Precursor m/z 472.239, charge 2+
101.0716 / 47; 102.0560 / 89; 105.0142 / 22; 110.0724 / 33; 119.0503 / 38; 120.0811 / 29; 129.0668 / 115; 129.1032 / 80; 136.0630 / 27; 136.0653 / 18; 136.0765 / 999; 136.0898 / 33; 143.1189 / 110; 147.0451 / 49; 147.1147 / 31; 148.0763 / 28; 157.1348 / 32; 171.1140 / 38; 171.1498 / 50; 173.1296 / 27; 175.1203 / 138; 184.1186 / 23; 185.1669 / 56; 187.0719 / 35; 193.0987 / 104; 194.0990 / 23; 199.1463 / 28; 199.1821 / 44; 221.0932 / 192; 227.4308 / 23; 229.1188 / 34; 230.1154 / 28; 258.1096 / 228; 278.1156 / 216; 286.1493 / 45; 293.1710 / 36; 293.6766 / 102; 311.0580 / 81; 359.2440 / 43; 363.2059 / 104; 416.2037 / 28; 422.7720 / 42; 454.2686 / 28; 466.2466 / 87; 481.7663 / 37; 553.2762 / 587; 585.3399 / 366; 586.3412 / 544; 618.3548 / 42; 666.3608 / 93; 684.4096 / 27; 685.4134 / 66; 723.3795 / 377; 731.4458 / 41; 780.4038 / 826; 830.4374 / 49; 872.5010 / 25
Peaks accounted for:
- 101.0716: imm Q
- 136.0765: imm Y
- 143.1189: internal GI-CO
- 171.1140: internal GI
- 175.1203: y1
- 193.0987: a2
- 221.0932: b2
- 278.1156: b3
- 286.1493: y2-NH3
- 466.2466: y3
- 553.2762: y4
- 666.3608: y5
- 723.3795: y6
- 780.4038: y7
Matches:
* YGGISYQR (0.99)
Modifications: none | Formula: C42H62N12O13 | Calculated monoisotopic mass: 942.4559 Da | Explained intensity: 57% | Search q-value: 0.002 | Measured neutral mass: 942.463 Da | Cleavage: one end was not made by the enzyme | Order taken from the database: Y6-Q7

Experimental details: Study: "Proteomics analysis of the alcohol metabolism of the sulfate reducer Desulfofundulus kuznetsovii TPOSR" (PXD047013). The sample was taken from Desulfofundulus sp. TPOSR. Conditions of this sample: strain: TPOSR (DSM 110707); genome: GCF_011393055.1; material: cells; treatment: methanol (20 mM) as electron donor; time: mid-exponential phase. The proteins had been digested by trypsin. The peptide ions were fragmented by HCD; the mass spectrometer was Orbitrap Exploris 480.